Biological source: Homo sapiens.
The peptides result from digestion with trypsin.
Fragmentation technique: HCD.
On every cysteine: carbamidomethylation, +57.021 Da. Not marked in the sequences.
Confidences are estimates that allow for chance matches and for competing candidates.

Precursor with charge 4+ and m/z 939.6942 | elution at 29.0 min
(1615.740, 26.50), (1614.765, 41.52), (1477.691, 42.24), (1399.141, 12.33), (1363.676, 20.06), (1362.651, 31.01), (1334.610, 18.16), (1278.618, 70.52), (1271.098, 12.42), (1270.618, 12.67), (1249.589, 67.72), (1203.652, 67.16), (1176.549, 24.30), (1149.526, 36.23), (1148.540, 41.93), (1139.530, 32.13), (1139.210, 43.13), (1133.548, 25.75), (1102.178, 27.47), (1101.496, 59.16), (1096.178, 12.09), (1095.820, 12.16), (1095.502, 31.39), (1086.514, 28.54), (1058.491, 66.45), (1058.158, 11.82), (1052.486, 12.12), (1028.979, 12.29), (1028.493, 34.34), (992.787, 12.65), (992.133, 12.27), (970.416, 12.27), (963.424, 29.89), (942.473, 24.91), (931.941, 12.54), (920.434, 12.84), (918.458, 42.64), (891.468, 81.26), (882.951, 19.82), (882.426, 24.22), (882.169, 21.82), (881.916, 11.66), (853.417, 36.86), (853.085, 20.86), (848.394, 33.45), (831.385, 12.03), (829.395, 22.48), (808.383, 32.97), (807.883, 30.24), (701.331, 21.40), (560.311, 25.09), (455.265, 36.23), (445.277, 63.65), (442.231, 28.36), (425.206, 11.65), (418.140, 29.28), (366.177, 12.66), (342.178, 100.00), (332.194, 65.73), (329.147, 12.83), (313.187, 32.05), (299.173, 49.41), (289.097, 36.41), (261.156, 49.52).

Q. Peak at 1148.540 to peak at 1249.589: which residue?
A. Observed 101.049, residue mass 101.048, matched to threonine (T).

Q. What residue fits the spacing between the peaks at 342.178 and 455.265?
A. The difference is 113.087, which corresponds to leucine or isoleucine (L/I), residue mass 113.084.

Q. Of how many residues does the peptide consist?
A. Length: 32 residues.

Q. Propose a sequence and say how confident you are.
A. [+43.0058]-VAQLEAQCQEPCKDTVQIHDITGKDCQDIANK
Match confidence: 99%
Runners-up: nothing close

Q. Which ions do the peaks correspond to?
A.
mz,ion
342.178,b3
1278.618,y22^2+
1249.589,y11
332.194,y3
445.277,y4
261.156,y2
299.173,int. IAN
1477.691,y13
1148.540,y10
1614.765,y14
455.265,b4
848.394,y7
808.383,y14^2+ isotope
313.187,int. AQL
807.883,y14^2+
963.424,y8
418.140,int. CQE
442.231,int. AQLE
560.311,y5
701.331,int. PCKDTV
1334.610,y23-NH3^2+
329.147,int. EAQ
366.177,int. IHD
1058.158,y27^3+

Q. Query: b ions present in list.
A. b3 and b4.